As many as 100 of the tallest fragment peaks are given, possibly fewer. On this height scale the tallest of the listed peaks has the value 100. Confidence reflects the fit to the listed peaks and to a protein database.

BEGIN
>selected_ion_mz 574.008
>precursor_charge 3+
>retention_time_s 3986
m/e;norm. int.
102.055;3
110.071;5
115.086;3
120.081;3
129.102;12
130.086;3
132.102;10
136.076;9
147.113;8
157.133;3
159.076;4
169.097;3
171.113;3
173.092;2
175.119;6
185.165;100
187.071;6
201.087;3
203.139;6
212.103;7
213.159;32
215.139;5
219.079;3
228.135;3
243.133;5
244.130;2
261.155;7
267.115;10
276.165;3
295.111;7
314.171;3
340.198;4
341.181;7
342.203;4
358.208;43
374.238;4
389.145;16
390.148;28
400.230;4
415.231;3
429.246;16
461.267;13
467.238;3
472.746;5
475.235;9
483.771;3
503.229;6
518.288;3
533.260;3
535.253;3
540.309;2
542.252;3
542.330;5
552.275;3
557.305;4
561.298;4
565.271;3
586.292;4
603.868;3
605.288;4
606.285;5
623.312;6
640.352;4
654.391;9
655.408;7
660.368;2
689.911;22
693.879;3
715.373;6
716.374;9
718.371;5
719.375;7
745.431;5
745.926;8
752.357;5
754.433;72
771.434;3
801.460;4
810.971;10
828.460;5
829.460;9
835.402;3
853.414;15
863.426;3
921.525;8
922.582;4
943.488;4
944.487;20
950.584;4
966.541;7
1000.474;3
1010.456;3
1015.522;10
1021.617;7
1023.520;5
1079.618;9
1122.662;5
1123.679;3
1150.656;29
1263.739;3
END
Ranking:
#1 VIEATQRPAVILAPNK (99%)
Formula: C77H134N22O22; Bond coverage: 12 of 15; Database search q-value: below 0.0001; Neutral mass: 1719.002 Da
Matched peaks: 102.055 is imm E; 129.102 is y1-18; 130.086 is y1-17; 147.113 is y1; 169.097 is PA internal; 171.113 is AV internal; 173.092 is AT internal; 185.165 is a2; 201.087 is EA internal; 212.103 is PN internal; 213.159 is b2; 215.139 is IE-28 internal; 243.133 is IE internal; 244.130 is y2-17; 261.155 is y2; 314.171 is IEA internal; 340.198 is y3-18; 341.181 is y3-17; 342.203 is b3; 358.208 is y3; 429.246 is y4; 483.771 is b9^2+; 542.330 is y5; 603.868 is y11^2+; 654.391 is y12^2+; 655.408 is y6; 689.911 is y13^2+; 745.431 is y14-18^2+; 745.926 is y14-17^2+; 754.433 is y14^2+; 810.971 is y15^2+; 966.541 is b9
Likely also present: IRTGETGIDAI (2+, m/z 573.31): 132.102 is y1; 203.139 is y2; 557.305 is b5; 715.373 is b7; 828.460 is b8; 943.488 is b9

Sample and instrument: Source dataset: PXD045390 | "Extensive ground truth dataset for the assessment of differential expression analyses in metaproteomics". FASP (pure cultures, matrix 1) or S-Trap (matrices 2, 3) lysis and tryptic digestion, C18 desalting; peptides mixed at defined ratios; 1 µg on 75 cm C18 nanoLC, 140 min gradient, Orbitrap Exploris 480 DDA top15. Proteolysis was carried out with trypsin. Spectra were acquired by HCD fragmentation; the instrument was Orbitrap Exploris 480.